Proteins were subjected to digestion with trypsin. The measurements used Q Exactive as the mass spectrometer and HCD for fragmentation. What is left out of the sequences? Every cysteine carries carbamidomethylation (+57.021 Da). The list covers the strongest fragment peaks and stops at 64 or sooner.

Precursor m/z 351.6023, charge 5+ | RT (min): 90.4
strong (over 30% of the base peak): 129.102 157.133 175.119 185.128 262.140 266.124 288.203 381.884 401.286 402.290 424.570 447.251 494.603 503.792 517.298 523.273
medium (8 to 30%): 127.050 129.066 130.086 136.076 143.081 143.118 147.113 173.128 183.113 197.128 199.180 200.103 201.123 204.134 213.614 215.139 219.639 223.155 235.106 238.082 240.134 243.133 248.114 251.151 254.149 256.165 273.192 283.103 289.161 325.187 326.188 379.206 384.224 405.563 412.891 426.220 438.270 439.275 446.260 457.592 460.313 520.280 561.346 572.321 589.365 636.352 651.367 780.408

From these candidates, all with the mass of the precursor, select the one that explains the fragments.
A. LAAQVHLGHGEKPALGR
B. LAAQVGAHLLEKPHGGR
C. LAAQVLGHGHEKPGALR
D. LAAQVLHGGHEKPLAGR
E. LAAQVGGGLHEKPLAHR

B, which is LAAQVGAHLLEKPHGGR. Count of matched b and y ions: 7 for A, 20 for B, 8 for C, 7 for D and 8 for E.

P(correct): 99%
Ion assignments: 129.066: internal GA | 143.081: internal AA | 157.133: a2 | 175.119: y1 | 185.128: b2 | 200.103: internal AQ | 213.614: y4++ | 215.139: internal LE-CO | 223.155: internal HL-CO | 243.133: internal LE | 251.151: internal HL | 256.165: b3 | 262.140: y5++ | 266.124: internal GAH | 289.161: y3 | 326.188: y6++ | 379.206: internal GAHL | 381.884: y10+++ | 384.224: b4 | 405.563: y11+++ | 424.570: y12+++ | 426.220: y4 | 447.251: y8++ | 457.592: y13+++ | 503.792: y9++ | 523.273: y5 | 572.321: y10++ | 636.352: y12++ | 651.367: y6 | 780.408: y7